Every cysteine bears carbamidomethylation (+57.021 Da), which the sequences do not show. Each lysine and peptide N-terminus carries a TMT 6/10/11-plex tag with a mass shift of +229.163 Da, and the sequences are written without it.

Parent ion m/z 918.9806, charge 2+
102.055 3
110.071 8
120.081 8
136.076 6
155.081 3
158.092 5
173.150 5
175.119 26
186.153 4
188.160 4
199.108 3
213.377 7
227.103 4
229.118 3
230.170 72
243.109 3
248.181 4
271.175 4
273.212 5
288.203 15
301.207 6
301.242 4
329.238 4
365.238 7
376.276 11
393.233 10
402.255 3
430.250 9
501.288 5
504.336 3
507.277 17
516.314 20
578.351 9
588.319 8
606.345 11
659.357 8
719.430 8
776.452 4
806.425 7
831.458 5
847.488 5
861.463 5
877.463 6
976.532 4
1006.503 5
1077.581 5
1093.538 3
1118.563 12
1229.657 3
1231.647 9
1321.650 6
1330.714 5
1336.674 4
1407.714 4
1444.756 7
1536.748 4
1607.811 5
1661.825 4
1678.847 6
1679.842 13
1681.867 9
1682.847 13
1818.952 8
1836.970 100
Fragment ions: 102.06 immonium E, 120.08 immonium F, 158.09 y1-NH3, 175.12 y1, 230.17 cleaved tag, 271.18 y2-NH3, 273.21 a1, 288.20 y2, 301.21 b1, 402.26 a2, 430.25 b2, 501.29 b3, 516.31 y4, 588.32 b4, 659.36 b5, 806.43 b6, 831.46 y7, 877.46 b7, 1006.50 b8, 1093.54 b9, 1321.65 b11, 1336.67 y12, 1407.71 y13, 1536.75 y14
Call: AEASAFAESIDVELR
Est. probability: 0.99
PTMs: only the fixed ones
Chemical formula: C77[13C]4H130N19[15N]O28
Monoisotopic mass: 1835.9468 Da
Error: -0.1 ppm
Cleavages seen: 12 of 14
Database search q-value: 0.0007
Source protein: Periplakin (PPL, O60437)
Location: 1366-1380
Precursor neutral mass: 1835.947 Da

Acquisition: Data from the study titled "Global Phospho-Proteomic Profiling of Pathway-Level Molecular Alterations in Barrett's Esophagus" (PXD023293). The sample is from Homo sapiens. Experimental condition: material: esophageal biopsy; multiplexed: Barrett's esophagus, paired adjacent normal and non-Barrett's control biopsies. Digestion protease: trypsin. For these measurements the instrument was Q Exactive HF-X. Fragment peaks have been charge-reduced to 1+ wherever their charge could be determined.